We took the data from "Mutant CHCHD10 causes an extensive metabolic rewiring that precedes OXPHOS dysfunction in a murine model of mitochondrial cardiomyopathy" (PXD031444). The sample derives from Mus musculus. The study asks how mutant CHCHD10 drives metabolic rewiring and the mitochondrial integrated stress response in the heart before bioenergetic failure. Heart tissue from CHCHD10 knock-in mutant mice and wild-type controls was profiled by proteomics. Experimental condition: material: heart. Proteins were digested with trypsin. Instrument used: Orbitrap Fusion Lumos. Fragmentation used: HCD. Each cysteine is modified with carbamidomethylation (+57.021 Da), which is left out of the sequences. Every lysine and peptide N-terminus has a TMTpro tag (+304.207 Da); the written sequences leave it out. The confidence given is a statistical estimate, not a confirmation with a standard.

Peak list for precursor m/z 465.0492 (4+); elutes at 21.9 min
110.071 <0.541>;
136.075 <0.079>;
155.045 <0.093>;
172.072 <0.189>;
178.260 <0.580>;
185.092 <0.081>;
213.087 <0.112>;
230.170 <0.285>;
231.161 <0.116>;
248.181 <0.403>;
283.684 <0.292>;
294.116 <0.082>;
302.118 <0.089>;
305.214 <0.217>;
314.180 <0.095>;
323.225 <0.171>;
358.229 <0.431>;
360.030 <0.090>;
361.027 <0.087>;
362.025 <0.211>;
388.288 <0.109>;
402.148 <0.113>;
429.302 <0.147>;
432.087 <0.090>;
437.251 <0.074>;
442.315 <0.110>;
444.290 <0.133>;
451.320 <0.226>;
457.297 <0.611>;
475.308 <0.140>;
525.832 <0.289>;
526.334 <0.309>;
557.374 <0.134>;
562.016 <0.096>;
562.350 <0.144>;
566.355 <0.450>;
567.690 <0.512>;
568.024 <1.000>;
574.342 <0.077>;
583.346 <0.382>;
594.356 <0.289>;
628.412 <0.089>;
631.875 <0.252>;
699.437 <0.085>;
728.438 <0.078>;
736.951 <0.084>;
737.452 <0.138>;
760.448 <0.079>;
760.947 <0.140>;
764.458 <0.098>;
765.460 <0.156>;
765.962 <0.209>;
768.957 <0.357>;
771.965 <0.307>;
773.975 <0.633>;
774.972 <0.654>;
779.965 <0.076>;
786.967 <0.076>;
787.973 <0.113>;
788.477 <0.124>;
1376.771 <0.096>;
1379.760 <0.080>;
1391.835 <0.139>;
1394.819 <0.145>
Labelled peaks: 231.161 b1++ | 305.214 tag ion | 323.225 b3++ | 442.315 y2++ | 451.320 y1 | 557.374 b2-NH3 | 562.350 y4-H2O++ | 628.412 b3-NH3 | 699.437 b4-NH3
Possible peptides:
1. RIAAEEKK	90%
Elemental formula: C64[13C]21H148N16[15N]6O22 | Calculated monoisotopic mass: 1856.1665 Da | Error: +0.6 ppm | Bond coverage: 4 of 7